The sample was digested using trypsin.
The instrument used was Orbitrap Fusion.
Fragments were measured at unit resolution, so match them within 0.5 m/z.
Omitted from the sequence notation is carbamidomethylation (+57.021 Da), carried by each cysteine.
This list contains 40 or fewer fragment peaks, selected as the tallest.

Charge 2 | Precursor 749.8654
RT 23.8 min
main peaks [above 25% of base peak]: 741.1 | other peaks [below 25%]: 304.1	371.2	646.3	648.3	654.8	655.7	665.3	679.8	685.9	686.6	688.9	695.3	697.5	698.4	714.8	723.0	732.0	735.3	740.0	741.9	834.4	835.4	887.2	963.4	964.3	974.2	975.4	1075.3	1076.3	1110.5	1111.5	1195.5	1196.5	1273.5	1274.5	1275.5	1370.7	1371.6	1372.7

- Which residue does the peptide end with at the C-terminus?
  That is arginine (R).

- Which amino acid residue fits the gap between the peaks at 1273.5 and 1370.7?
  The peaks are 97.2 apart, matching proline (P) with residue mass 97.1.

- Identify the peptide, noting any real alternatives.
  KPYFEVSSQEER
ID confidence: 99%

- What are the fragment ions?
  - 304.1: y2
- 371.2: b3-H2O
- 665.3: b5
- 685.9: y11++
- 735.3: y6
- 741.1: p-H2O++
- 834.4: y7
- 835.4: y7 M+1
- 963.4: y8
- 964.3: y8 M+1
- 1110.5: y9
- 1111.5: y9 M+1
- 1195.5: b10
- 1273.5: y10
- 1274.5: y10 M+1
- 1370.7: y11
- 1371.6: y11 M+1

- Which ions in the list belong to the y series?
  y2, y6, y7, y8, y9, y10 and y11.

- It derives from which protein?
  LemA family protein (B2M23_00395, A0AAC9QQY3), residues 166 to 177 (shared; other genes: 1).

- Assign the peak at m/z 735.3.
  It is y6 at m/z 735.3: the last 6 residues (SSQEER), charge 1+.

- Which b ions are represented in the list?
  b5 and b10.